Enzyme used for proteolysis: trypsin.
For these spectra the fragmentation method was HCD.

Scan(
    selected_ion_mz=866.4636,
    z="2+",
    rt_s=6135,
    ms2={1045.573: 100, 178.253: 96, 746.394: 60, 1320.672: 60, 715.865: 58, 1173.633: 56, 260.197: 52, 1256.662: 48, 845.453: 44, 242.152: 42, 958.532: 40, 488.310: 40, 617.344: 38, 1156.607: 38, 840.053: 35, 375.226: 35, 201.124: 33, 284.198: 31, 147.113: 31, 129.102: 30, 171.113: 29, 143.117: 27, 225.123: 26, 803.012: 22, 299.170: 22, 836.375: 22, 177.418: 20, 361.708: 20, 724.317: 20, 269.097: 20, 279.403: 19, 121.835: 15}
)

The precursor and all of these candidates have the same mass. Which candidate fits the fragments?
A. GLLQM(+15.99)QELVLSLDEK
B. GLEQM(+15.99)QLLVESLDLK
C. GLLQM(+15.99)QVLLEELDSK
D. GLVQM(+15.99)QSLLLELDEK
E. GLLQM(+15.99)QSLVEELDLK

Candidate E. Series b and y, matched ions: 6 for A, 5 for B, 6 for C, 3 for D and 13 for E.

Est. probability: 0.99
Matched peaks: 129.102 is y1-H2O, 143.117 is a2, 147.113 is y1, 171.113 is b2, 201.124 is int SL, 242.152 is int LQ, 260.197 is y2, 284.198 is b3, 375.226 is y3, 488.310 is y4, 617.344 is y5, 715.865 is y12-H2O++, 746.394 is y6, 845.453 is y7, 958.532 is y8, 1045.573 is y9, 1156.607 is y10-NH3, 1173.633 is y10, 1320.672 is y11